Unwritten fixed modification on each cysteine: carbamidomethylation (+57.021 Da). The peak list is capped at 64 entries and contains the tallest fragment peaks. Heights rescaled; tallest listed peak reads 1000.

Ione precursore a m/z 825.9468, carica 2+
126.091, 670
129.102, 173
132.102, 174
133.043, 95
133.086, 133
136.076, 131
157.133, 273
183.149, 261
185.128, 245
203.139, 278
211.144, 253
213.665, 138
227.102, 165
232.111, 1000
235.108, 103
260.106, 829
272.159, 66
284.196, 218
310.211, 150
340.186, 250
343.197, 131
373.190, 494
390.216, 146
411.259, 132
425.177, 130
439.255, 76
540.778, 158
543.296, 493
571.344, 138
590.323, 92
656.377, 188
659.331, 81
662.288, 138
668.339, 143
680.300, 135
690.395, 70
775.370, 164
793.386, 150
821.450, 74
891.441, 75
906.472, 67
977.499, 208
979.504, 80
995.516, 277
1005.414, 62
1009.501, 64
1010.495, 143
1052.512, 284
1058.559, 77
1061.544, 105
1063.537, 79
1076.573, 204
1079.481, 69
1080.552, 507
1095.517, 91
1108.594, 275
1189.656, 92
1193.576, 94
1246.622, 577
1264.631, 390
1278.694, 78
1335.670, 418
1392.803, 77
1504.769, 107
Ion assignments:
- 126.091: imm. K(ac)-NH3
- 132.102: y1
- 133.043: a1
- 185.128: y2-H2O
- 203.139: y2
- 232.111: a2
- 260.106: b2
- 272.159: internal SAL
- 284.196: internal LK[Acetyl]
- 343.197: internal SALA
- 373.190: b3
- 425.177: internal GEHT
- 540.778: b9^2
- 543.296: b4
- 571.344: y6
- 656.377: b5
- 659.331: b12-H2O^2
- 668.339: b12^2
- 977.499: y10-H2O
- 979.504: b8
- 995.516: y10
- 1080.552: b9
- 1108.594: y11
- 1246.622: b11-H2O
- 1264.631: b11
- 1278.694: y12
- 1335.670: b12
Peptide call: CVLK[Acetyl]IGEHTPSALAI
Reliability: confident, 99%
Molecular formula: C73H123N19O22S; Monoisotopic mass: 1649.8811 Da; Precursor mass error: -1.2 ppm; Bonds covered: 10 of 14; From protein: Fructose-bisphosphate aldolase A (Aldoa, P05064); Position in protein: 150-164; Protein's organism: Mus musculus; Peptide ends: one end was not made by the enzyme; Order taken from the database: C1-V2, G6-H8, P10-S11

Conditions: The origin of the sample is Mus musculus. Recorded for this sample: genotype: PABPN1 knockdown (shRNA); extract: acetyl-lysine peptide enrichment. The sample was digested using trypsin. Acquired on Q Exactive.